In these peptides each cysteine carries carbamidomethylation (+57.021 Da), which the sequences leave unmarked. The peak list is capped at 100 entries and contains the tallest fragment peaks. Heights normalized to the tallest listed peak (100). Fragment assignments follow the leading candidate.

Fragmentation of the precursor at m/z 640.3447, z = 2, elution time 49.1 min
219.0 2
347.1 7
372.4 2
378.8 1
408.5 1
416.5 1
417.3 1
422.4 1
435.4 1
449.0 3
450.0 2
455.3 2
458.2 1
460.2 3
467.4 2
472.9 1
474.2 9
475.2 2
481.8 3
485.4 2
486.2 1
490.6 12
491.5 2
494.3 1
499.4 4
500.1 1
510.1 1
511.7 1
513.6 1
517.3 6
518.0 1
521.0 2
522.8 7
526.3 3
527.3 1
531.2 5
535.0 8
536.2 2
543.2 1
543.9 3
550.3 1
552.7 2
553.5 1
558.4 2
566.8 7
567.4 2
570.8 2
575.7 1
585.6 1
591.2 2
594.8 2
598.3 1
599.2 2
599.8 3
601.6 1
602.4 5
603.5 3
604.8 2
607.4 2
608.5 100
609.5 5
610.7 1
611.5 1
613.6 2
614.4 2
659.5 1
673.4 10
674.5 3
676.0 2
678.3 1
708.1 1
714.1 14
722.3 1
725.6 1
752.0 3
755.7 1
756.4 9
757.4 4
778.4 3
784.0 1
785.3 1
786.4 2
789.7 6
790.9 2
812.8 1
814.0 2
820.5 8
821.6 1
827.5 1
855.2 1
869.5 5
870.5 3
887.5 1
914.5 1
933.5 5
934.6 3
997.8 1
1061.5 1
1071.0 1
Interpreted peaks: 347.1 b3; 460.2 b4; 474.2 y4; 475.2 y4 M+1; 602.4 y5; 603.5 y5 M+1; 607.4 b5; 673.4 y6; 674.5 y6 M+1; 778.4 a7; 820.5 y7; 821.6 y7 M+1; 933.5 y8
Putative IDs:
1. FAQLM[Oxidation]AKRVAE, 0.99
Molecular formula: C56H94N16O16S; Precursor error: -0.5 ppm; Bond coverage: 5 of 10; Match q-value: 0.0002; Measured neutral mass: 1278.675 Da

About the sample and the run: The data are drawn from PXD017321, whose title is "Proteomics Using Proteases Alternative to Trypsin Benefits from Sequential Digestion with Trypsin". Sample species: Schizosaccharomyces pombe OY26. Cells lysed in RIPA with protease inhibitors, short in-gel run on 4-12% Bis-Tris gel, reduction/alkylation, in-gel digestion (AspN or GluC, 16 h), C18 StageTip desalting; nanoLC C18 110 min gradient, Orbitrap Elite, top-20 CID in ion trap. Sample details: strain: oy26; material: whole cell lysate; extract: in-gel digest with GluC. Proteolysis: Glu-C. Acquisition: CID on LTQ Orbitrap Elite. The fragment scans are low resolution (about ±0.5 m/z).